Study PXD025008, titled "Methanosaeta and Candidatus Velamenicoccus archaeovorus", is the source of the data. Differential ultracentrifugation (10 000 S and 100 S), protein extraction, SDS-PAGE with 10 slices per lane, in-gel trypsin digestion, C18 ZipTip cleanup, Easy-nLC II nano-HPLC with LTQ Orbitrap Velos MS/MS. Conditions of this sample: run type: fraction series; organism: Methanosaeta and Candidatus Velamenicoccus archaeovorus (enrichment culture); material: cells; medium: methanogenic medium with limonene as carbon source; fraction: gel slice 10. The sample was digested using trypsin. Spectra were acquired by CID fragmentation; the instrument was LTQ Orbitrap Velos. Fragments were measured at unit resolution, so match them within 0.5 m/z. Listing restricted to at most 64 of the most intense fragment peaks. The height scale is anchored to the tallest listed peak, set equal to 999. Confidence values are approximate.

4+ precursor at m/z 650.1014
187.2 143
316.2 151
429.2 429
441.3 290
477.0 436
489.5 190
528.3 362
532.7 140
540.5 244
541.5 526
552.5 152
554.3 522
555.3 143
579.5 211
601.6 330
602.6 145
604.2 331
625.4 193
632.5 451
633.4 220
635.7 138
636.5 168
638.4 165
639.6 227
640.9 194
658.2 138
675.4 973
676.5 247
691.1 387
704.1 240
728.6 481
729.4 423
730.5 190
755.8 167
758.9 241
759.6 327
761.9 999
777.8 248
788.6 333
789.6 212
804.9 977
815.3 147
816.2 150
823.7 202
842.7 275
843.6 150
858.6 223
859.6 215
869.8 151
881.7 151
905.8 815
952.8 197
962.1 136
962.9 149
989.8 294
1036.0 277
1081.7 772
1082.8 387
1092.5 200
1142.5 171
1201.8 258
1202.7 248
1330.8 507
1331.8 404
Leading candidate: IVDILVNNAEPVEFGQALFLVEPA
Reliability: 90%
Next best: -
Modified residues: none; Molecular formula: C121H189N27O36; Calculated monoisotopic mass: 2596.3789 Da; Precursor error: -0.9 ppm; Share of listed intensity explained: 38%; Bonds covered: 13 of 23; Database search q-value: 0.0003; Residues the ladder does not order: I1-I4, V6-A9, P11-V12, G15-A17, P23-A24
Identified fragments:
y2	187.2
y3	316.2
b4	441.3
b9^2	477.0
y5	528.3
b10^2	541.5
b5	554.3
b5 iso1	555.3
b12^2	639.6
y6	675.4
y6 iso1	676.5
b13^2	704.1
b14^2	777.8
y7	788.6
y7 iso1	789.6
b17^2	905.8
b18^2	962.1
b10	1081.7
b10 iso1	1082.8
b20^2	1092.5